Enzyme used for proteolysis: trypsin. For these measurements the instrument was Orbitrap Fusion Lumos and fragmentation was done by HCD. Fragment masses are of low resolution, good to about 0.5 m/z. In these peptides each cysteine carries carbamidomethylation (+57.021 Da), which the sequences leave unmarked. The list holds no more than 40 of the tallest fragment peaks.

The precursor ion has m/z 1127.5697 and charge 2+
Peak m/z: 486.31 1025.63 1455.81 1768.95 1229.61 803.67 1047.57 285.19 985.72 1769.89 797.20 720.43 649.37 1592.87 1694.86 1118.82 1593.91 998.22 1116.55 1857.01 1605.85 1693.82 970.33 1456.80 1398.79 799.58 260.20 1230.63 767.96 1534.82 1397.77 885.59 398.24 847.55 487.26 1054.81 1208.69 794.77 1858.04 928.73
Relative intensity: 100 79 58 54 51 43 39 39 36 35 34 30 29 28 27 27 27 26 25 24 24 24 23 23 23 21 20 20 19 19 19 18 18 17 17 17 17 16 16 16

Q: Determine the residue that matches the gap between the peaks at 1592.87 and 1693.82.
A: A residue mass of 101.05, that of threonine (T), matches the observed gap of 100.95.

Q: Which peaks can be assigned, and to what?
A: y2 (260.20), y4 (486.31), y5 (649.37), y6 (720.43), y9 (1025.63), y12 (1398.79), y13 (1455.81), y14 (1592.87), y14^2 (797.20), y15 (1693.82), y15^2 (847.55), y16 (1857.01), y17^2 (985.72), b3 (285.19), b4 (398.24), b7 (799.58), b10 (1116.55), b11 (1229.61), b13 (1397.77), b14 (1534.82), b14^2 (767.96), b15 (1605.85), b15^2 (803.67), b16 (1768.95), b18^2 (998.22), b19^2 (1054.81), y8 or y16^2 (928.73), precursor-H2O^2 (1118.82), y4 M+1 (487.26), b11 M+1 (1230.63), y13 M+1 (1456.80), y14 M+1 (1593.91), y15 M+1 (1694.86), b16 M+1 (1769.89), y16 M+1 (1858.04)

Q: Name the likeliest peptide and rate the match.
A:
1) GINIYTHGEMLPAHAYPELK (99%)